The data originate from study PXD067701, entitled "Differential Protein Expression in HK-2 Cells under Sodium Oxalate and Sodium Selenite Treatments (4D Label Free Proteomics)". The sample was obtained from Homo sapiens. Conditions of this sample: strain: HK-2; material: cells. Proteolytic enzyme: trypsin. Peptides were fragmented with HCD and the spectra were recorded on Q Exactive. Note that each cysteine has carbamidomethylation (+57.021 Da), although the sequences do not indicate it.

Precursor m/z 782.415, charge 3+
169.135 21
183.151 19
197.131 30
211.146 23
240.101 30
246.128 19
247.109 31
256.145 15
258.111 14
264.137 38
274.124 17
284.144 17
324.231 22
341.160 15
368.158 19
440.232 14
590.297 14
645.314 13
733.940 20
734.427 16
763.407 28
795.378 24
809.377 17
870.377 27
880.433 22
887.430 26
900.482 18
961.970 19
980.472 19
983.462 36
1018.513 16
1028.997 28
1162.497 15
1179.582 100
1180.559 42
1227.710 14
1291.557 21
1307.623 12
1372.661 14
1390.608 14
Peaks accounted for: 763.407 y7, 1372.661 y12, 880.433 y16^2, 961.970 y17^2, 197.131 b2, 1018.513 b19^2, 169.135 a2
Peptide: VPILYTASQACLQHPDVAAYK
Est. probability: 0.90
Also possible: none
Modifications: only the fixed ones
Bonds covered: 6 of 20
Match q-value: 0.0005
Protein: Catenin alpha-1 (CTNNA1, P35221)
Protein positions: 218-238
Organism: Homo sapiens
Measured neutral mass: 2344.223 Da